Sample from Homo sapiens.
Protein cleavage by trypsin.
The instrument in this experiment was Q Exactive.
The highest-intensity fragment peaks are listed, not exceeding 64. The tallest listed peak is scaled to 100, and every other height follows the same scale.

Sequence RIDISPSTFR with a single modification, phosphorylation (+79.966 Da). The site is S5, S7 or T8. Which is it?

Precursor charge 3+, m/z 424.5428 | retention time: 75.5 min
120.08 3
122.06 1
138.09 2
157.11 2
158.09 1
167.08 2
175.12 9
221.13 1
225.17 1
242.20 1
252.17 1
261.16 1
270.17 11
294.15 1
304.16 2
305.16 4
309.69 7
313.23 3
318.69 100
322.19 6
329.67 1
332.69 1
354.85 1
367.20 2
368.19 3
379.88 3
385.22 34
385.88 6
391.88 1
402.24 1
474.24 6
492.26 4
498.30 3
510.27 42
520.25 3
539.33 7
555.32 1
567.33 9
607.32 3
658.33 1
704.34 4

The fragment evidence, y(5)++ at 304.16, y(4) at 510.27 and y(5) at 607.32, agrees with S5 but not with S7. The observation of y(5)++ at 304.16, y(4) at 510.27 and y(5) at 607.32 is consistent with S5 and inconsistent with T8. The modified site is S5, giving RIDIS(ph)PSTFR.

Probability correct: 99%
Matched peaks: 120.08 (imm. F), 157.11 (y(1)-H2O), 158.09 (y(1)-NH3), 175.12 (y(1)), 242.20 (a(2)), 304.16 (y(5)++), 305.16 (y(2)-NH3), 322.19 (y(2)), 332.69 (b(6)-H3PO4++), 368.19 (b(3)-NH3), 385.22 (b(3)), 391.88 (parent-H3PO4+++), 492.26 (y(4)-H2O), 498.30 (b(4)), 510.27 (y(4)), 567.33 (b(5)-H3PO4), 607.32 (y(5))